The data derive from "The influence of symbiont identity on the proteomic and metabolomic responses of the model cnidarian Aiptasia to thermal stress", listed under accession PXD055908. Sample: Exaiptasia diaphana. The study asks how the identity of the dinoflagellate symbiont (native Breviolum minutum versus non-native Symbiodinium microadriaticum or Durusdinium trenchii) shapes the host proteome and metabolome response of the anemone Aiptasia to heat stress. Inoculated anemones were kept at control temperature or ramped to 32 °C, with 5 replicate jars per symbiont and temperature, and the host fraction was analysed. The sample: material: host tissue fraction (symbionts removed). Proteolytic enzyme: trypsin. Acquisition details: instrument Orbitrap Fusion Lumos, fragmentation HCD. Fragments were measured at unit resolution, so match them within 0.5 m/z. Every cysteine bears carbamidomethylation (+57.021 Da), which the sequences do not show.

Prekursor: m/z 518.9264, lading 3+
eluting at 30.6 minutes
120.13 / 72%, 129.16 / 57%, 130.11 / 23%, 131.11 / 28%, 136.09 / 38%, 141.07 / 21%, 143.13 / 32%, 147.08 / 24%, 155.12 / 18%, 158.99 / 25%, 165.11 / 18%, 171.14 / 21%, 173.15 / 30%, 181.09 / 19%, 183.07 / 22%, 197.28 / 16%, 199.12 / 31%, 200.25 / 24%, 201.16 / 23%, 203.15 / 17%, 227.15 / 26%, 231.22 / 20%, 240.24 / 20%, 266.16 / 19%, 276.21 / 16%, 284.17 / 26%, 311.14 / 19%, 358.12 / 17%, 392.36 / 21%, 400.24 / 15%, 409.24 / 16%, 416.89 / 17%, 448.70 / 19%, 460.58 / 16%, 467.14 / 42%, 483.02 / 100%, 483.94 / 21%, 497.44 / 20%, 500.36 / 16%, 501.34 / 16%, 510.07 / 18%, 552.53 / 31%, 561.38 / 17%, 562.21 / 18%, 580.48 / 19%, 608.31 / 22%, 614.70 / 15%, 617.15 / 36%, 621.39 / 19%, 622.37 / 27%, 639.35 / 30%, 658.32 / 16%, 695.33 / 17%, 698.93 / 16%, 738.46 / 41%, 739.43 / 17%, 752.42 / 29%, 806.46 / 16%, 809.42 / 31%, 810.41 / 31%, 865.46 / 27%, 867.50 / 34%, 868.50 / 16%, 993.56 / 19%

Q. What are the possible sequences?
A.
1. SAFQQAINDYNRK	very high

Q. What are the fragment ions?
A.
147.08 → y1
580.48 → y4
695.33 → y5
809.42 → y6
993.56 → y8
497.44 → y8²⁺
561.38 → y9²⁺
698.93 → y11²⁺
158.99 → b2
562.21 → b5
129.16 → y1-H2O
400.24 → y3-NH3
141.07 → b2-H2O
131.11 → a2
120.13 → immonium F
136.09 → immonium Y

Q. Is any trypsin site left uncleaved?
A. Cleavage was missed after R12, for a total of 1.